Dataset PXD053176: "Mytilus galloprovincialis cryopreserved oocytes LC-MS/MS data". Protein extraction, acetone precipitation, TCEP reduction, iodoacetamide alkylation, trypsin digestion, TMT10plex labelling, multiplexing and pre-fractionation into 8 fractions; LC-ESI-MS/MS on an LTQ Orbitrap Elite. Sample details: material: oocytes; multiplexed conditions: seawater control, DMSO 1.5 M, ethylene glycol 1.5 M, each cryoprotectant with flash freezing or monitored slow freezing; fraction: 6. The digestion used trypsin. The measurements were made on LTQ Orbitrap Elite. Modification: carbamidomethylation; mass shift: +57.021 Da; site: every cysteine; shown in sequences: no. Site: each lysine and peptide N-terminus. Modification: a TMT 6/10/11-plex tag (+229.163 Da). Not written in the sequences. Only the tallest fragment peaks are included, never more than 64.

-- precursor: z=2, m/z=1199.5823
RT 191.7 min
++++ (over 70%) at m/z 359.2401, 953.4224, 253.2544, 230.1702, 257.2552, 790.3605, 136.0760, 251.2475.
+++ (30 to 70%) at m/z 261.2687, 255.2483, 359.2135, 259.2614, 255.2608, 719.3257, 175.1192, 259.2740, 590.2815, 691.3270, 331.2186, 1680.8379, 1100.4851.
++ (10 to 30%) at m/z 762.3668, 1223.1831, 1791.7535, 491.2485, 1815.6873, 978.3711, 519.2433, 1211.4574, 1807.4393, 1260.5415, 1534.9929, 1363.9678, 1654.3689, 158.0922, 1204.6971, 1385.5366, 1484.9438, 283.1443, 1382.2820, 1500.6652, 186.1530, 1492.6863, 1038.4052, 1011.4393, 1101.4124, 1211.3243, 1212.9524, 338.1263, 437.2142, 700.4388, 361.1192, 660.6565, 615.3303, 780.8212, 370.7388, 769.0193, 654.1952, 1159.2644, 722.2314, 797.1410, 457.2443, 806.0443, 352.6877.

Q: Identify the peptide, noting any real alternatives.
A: ECAEAYFYYGQSLLDLAR
Estimated probability: 0.99

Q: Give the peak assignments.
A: Imm-Y = 136.0760 | y1-NH3 = 158.0922 | y1 = 175.1192 | cleaved tag = 230.1702 | a1 = 331.2186 | b1 = 359.2135 | y3 = 359.2401 | int. CAE = 361.1192 | y4-NH3 = 457.2443 | a2 = 491.2485 | b2 = 519.2433 | b3 = 590.2815 | a4 = 691.3270 | y6 = 700.4388 | b4 = 719.3257 | a5 = 762.3668 | b5 = 790.3605 | b6 = 953.4224 | b7 = 1100.4851

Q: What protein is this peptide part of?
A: Nuclear autoantigenic sperm protein (MGAL_10B092150, A0A8B6DVF7), residues 64 to 81 (shared; other genes: 1).

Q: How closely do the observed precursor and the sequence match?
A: -0.6 ppm, based on a calculated m/z of 1199.5830.